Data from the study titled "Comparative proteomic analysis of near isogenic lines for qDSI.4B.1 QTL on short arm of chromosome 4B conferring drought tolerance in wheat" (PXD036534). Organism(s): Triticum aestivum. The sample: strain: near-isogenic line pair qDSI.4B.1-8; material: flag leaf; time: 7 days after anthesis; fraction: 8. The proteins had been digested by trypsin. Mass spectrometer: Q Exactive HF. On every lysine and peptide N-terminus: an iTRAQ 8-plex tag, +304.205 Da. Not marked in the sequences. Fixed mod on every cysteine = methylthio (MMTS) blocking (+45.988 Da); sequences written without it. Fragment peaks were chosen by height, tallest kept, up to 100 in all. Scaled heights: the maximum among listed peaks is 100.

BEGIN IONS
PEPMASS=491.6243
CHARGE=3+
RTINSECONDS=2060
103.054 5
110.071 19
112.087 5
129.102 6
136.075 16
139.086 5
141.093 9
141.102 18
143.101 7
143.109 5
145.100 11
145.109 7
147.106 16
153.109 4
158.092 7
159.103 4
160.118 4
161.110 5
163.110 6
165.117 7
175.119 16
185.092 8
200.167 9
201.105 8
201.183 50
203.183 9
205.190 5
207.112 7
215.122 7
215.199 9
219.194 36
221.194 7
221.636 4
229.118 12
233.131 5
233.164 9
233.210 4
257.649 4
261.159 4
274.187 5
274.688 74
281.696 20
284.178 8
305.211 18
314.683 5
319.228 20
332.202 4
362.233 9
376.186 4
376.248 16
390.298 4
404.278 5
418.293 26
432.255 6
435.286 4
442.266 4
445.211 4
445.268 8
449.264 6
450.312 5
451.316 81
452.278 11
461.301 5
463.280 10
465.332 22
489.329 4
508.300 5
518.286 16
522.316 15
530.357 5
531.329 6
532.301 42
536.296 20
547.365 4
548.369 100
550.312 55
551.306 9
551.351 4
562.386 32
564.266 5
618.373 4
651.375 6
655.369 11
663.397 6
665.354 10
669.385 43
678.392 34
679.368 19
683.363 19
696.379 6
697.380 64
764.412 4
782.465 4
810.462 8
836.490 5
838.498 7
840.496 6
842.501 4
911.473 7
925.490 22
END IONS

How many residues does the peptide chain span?
8 residues in total.

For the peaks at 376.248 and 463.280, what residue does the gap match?
Peak-to-peak difference 87.032; matches serine (S), residue mass 87.032.

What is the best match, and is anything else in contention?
{"ASSFVEPK": "very strong"}

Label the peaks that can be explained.
274.688: y2++; 305.211: intact tag; 376.186: internal FVE; 376.248: b1; 435.286: a2; 445.268: b2-H2O; 451.316: y1; 463.280: b2; 522.316: a3; 530.357: y2-H2O; 532.301: b3-H2O; 548.369: y2; 550.312: b3; 669.385: a4; 679.368: b4-H2O; 697.380: b4; 925.490: b6

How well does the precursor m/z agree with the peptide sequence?
A theoretical m/z of 491.6238 puts the error at +1.0 ppm.